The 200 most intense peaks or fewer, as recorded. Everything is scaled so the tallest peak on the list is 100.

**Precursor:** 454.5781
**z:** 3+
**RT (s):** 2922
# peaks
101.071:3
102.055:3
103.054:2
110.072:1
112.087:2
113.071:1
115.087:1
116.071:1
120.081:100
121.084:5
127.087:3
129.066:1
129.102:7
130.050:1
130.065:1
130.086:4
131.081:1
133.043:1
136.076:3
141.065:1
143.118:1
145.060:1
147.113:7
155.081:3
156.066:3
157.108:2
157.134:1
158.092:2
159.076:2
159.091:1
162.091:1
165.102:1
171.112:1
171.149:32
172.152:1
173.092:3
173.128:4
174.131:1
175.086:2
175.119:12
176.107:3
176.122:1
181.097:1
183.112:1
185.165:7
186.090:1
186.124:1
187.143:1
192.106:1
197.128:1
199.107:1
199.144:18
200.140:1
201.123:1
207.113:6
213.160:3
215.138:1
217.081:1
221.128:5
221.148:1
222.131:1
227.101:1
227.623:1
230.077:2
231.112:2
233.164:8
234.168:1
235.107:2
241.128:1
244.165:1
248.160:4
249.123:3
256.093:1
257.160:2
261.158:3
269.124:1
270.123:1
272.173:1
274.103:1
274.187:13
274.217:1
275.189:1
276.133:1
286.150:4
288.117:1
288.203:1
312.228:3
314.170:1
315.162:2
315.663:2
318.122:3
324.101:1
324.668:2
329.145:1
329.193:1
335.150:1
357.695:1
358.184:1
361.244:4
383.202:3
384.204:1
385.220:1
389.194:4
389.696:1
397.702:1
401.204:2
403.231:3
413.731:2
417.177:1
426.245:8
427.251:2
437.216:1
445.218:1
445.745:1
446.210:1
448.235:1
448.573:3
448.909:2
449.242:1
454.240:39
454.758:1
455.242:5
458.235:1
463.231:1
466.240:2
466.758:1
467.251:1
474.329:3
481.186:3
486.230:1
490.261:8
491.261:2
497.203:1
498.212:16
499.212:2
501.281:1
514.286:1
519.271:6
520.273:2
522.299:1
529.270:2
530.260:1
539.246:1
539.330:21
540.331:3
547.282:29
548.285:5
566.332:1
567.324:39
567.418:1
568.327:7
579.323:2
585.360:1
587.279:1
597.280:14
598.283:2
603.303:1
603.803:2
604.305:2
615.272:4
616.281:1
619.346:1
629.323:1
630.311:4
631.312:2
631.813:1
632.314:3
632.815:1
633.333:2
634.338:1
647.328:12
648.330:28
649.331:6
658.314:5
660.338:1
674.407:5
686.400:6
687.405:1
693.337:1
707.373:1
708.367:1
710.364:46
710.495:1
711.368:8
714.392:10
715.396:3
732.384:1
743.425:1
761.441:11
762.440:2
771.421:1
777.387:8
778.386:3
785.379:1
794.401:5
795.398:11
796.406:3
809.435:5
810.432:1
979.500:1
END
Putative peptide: REPAIFTGSEVR
Estimated probability: 99%
Calculated mass: 1360.7099 Da; Mass error: +1.9 ppm; Intensity explained: 48%; Bonds covered: 10 of 11
Assigned peaks: 175.119 -> y1 | 274.187 -> y2 | 403.231 -> y3 | 490.261 -> y4 | 547.282 -> y5 | 648.330 -> y6 | 324.668 -> y6++ | 795.398 -> y7 | 286.150 -> b2 | 383.202 -> b3 | 192.106 -> b3++ | 227.623 -> b4++ | 567.324 -> b5 | 714.392 -> b6 | 357.695 -> b6++ | 157.108 -> y1-H2O | 158.092 -> y1-NH3 | 257.160 -> y2-NH3 | 385.220 -> y3-H2O | 529.270 -> y5-H2O | 530.260 -> y5-NH3 | 315.663 -> y6-H2O++ | 777.387 -> y7-H2O | 389.194 -> y7-H2O++ | 269.124 -> b2-NH3 | 437.216 -> b4-NH3 | 539.330 -> a5 | 686.400 -> a6 | 448.573 -> prec-H2O+++ | 131.081 -> int TG-CO | 141.065 -> int TG-H2O | 145.060 -> int GS | 159.076 -> int TG | 199.107 -> int EP-CO | 217.081 -> int SE | 221.128 -> int FT-CO | 227.101 -> int EP | 231.112 -> int FT-H2O | 233.164 -> int IF-CO | 249.123 -> int FT | 256.093 -> int GSE-H2O | 261.158 -> int IF | 274.103 -> int GSE | 102.055 -> Imm-E | 112.087 -> Imm-R-NH3 | 120.081 -> Imm-F | 121.084 -> Imm-F isotope | 176.122 -> y1 isotope | 222.131 -> int FT-CO isotope | 234.168 -> int IF-CO isotope | 275.189 -> y2 isotope | 384.204 -> b3 isotope | 389.696 -> y7-H2O++ isotope | 448.909 -> prec-H2O+++ isotope | 449.242 -> prec-H2O+++ 2nd isotope | 491.261 -> y4 isotope | 540.331 -> a5 isotope | 548.285 -> y5 isotope | 568.327 -> b5 isotope | 649.331 -> y6 isotope | 687.405 -> a6 isotope | 715.396 -> b6 isotope | 778.386 -> y7-H2O isotope | 796.406 -> y7 isotope

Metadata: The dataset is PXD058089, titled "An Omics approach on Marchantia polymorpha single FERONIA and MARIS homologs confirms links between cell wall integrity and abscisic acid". The material is from Marchantia polymorpha. The peptides result from digestion with trypsin. The instrument was Q Exactive Plus, and the fragmentation method was HCD.